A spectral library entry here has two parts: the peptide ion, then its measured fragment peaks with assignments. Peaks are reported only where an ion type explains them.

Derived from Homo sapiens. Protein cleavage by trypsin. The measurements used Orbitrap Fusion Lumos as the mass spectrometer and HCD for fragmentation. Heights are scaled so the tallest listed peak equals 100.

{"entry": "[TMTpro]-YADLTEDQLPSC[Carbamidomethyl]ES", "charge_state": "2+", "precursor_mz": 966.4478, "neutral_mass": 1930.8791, "peak_list": [[217.081, 14, "y(2)-H2O"], [305.213, 6, "intact tag"], [327.111, 45, "int(PSC[Carbamidomethyl]-H2O)"], [345.122, 27, "int(PSC[Carbamidomethyl])"], [377.112, 30, "y(3)-H2O"], [395.122, 34, "y(3)"], [426.236, 11, "int(QLPS)"], [440.282, 7, "a(1)"], [464.143, 7, "y(4)-H2O"], [468.277, 29, "b(1)"], [474.164, 44, "int(PSC[Carbamidomethyl]E)"], [482.154, 9, "y(4)"], [539.314, 21, "b(2)"], [561.195, 12, "y(5)-H2O"], [579.207, 100, "y(5)"], [654.341, 61, "b(3)"], [692.291, 9, "y(6)"], [767.425, 43, "b(4)"], [850.461, 9, "b(5)-H2O"], [868.473, 29, "b(5)"], [969.521, 4, "a(6)"], [979.502, 5, "b(6)-H2O"], [997.514, 18, "b(6)"], [1112.543, 46, "b(7)"], [1113.545, 49, "b(7) isotope"], [1212.604, 15, "a(8)"], [1213.609, 21, "a(8) isotope"], [1240.602, 64, "b(8)"], [1325.688, 6, "a(9)"], [1353.685, 20, "b(9)"]]}
Est. probability: 0.99

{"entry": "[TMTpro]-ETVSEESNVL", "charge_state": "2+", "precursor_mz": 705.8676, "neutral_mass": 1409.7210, "peak_list": [[231.170, 10, "y(2)"], [328.114, 15, "int(SEE-H2O)"], [346.124, 16, "int(SEE)"], [434.257, 28, "b(1)"], [517.294, 9, "b(2)-H2O"], [535.304, 49, "b(2)"], [606.378, 11, "a(3)"], [616.362, 14, "b(3)-H2O"], [634.373, 100, "b(3)"], [703.394, 27, "b(4)-H2O"], [721.405, 47, "b(4)"], [832.437, 8, "b(5)-H2O"], [850.447, 57, "b(5)"], [979.490, 23, "b(6)"], [1048.510, 18, "b(7)-H2O"], [1066.521, 13, "b(7)"], [1180.564, 14, "b(8)"]]}
Est. probability: 0.99